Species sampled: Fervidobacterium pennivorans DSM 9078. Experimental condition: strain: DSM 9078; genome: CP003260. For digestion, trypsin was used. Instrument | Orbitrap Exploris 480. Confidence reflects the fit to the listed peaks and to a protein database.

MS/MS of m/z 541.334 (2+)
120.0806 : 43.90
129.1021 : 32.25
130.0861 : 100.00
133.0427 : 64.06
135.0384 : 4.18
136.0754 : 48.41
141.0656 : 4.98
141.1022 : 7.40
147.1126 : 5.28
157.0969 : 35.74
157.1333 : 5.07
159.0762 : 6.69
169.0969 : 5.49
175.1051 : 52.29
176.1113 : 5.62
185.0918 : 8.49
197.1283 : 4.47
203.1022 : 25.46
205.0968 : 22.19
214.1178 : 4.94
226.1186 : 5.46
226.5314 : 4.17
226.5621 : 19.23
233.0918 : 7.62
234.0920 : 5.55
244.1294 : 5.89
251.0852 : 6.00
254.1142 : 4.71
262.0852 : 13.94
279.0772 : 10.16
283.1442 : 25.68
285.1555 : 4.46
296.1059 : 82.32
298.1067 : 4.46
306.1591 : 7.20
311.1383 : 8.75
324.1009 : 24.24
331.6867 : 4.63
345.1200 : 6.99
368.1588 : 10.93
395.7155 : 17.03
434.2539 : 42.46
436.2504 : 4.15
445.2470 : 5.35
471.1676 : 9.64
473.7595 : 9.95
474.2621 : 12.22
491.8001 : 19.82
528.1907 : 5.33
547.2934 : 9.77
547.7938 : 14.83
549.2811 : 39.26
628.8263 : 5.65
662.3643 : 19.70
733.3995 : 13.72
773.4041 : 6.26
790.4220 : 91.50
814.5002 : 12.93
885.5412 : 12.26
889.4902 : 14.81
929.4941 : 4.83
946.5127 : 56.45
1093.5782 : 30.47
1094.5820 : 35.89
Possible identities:
1. VPAGLEGVIVK (very likely)
Modifications: none
Share of listed intensity explained: 15%
Measured neutral mass: 1080.653 Da
Order not fixed by the main ion series: G4-V10
Peak identities: y1-H2O at 129.1021, y1-NH3 at 130.0861, y1 at 147.1126, b2 at 197.1283, y10(2+) at 491.8001, y8 at 814.5002, y9 at 885.5412
Apparently also in the isolation window: TTC(cam)YFGVGAIDKMR/3 at m/z 540.26, with b2 at 203.1022, y2 at 306.1591, y3 at 434.2539, y4 at 549.2811, y5 at 662.3643, y6 at 733.3995, y7 at 790.4220, y8 at 889.4902, y9 at 946.5127, y10 at 1093.5782